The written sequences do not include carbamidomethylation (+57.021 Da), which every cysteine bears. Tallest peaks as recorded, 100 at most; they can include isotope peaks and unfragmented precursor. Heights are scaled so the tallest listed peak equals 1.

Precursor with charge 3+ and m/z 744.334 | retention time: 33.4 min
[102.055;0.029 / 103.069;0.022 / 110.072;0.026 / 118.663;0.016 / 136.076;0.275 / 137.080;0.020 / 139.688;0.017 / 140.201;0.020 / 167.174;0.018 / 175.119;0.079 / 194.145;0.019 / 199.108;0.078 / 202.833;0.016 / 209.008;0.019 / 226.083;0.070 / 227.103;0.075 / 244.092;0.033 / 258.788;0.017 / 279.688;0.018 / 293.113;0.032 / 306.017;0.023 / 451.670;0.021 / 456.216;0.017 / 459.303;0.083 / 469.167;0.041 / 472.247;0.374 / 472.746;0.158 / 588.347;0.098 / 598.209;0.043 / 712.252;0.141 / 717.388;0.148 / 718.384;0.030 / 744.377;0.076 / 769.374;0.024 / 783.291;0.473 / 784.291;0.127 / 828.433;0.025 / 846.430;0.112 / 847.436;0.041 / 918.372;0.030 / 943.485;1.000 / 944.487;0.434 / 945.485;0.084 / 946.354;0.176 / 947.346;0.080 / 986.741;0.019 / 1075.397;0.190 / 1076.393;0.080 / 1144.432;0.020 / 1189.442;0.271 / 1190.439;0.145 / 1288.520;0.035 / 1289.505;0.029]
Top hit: (fo)-SSEHENAYENVPEEEGKVR, 50%; or SS(fo)EHENAYENVPEEEGKVR, 20%; or S(fo)SEHENAYENVPEEEGKVR, 20%
Organism: Homo sapiens
Assigned peaks for the leading candidate: Imm-E at 102.055; Imm-H at 110.072; Imm-Y at 136.076; Imm-Y M+1 at 137.080; y1 at 175.119; int(PE-CO) at 199.108; b4-H2O++ at 226.083; int(PE) at 227.103; int(EN) at 244.092; int(YE) at 293.113; y4 at 459.303; b4 at 469.167; y8++ at 472.247; y8++ M+1 at 472.746; y5 at 588.347; b5 at 598.209; b6 at 712.252; y6 at 717.388; b7 at 783.291; b7 M+1 at 784.291; y7 at 846.430; y7 M+1 at 847.436; y8 at 943.485; y8 M+1 at 944.487; y8 M+2 at 945.485; b8 at 946.354; b9 at 1075.397; b9 M+1 at 1076.393; b10 at 1189.442; b10 M+1 at 1190.439

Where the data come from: Organism(s): Homo sapiens. The study asks whether proteolytic degradation of podocyte cytoskeletal proteins in kidneys donated after brain death relates to post-transplant graft dysfunction. Pooled donor kidney biopsies from suboptimal and good outcome groups were separated by SDS-PAGE, and gel lanes were cut into slices for protein topography and migration analysis (PROTOMAP). Each pool was run in two aliquot lanes. Experimental condition: run type: fraction series; material: kidney cortex biopsy, pooled; fraction: gel slice 23. The proteins underwent trypsin digestion. The spectra were recorded on Q Exactive HF.